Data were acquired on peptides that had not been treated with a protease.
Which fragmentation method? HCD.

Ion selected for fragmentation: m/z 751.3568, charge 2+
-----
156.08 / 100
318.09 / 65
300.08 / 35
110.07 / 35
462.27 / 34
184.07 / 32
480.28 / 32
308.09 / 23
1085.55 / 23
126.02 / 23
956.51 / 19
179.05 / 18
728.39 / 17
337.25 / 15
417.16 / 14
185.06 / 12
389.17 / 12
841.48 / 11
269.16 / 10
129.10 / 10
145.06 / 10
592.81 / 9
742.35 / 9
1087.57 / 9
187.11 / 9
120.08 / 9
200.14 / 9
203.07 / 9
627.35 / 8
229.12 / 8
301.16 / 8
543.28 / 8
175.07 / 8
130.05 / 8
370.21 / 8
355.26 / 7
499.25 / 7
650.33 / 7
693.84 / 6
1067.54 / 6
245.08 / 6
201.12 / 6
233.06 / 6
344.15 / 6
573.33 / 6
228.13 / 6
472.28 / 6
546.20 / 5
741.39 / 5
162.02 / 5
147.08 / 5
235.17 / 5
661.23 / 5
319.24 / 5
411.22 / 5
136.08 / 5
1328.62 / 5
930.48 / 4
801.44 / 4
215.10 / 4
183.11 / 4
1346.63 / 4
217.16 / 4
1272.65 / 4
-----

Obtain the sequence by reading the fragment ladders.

The 2+ precursor ion, m/z 751.3568, has neutral mass 1500.699 Da.

From a start of water plus a proton (19.018), the y ions read from the C-terminal end:
y1 156.08: +137.06 = H
y2 269.16: +113.08 = L/I
y3 370.21: +101.05 = T
y4 499.25: +129.04 = E
y5 627.35: +128.10 = K
y6 728.39: +101.04 = T
y7 841.48: +113.09 = L/I
y8 956.51: +115.03 = D
y9 1085.55: +129.04 = E
Difference between MH+ and the last y ion: 416.16 = a gap that this step does not resolve

b series | from N-terminus | start H+ (1.007):
b2 203.07: +202.06 = a gap consistent with A + M, or C + V, or D + S
b3 318.09: +115.02 = D
b4 417.16: +99.07 = V
b5 546.20: +129.04 = E
b6 661.23: +115.03 = D
b(n) 1346.63: +685.40 = a gap that this step does not resolve
Spacing between the final b ion and MH+ minus water: 137.07 = H

Combined: (202.06 Da)DVEDLTKETLH. These steps give only the mass of each gap. Leu and Ile weigh the same, so both are written L.

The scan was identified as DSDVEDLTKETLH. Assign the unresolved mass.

The gap of 202.06 is DS, calculated 202.059.
The peptide's calculated mass is 1500.694 Da.

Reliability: confident
Ions assigned:
immonium H: 110.07
y(1): 156.08
a(2): 175.07
b(2)-18: 185.06
DV-28 internal: 187.11
VE-28 internal: 201.12
b(2): 203.07
DV internal: 215.10
VE internal: 229.12
ED internal: 245.08
y(2): 269.16
b(3)-18: 300.08
b(3): 318.09
DVE internal: 344.15
y(3): 370.21
a(4): 389.17
b(4): 417.16
LTKE internal: 472.28
y(4): 499.25
y(9)(2+): 543.28
b(5): 546.20
y(10)(2+): 592.81
y(5): 627.35
y(11)(2+): 650.33
b(6): 661.23
y(12)(2+): 693.84
y(6): 728.39
precursor-18(2+): 742.35
y(7): 841.48
y(8): 956.51
y(9)-18: 1067.54
y(9): 1085.55
b(12)-18: 1328.62
b(12): 1346.63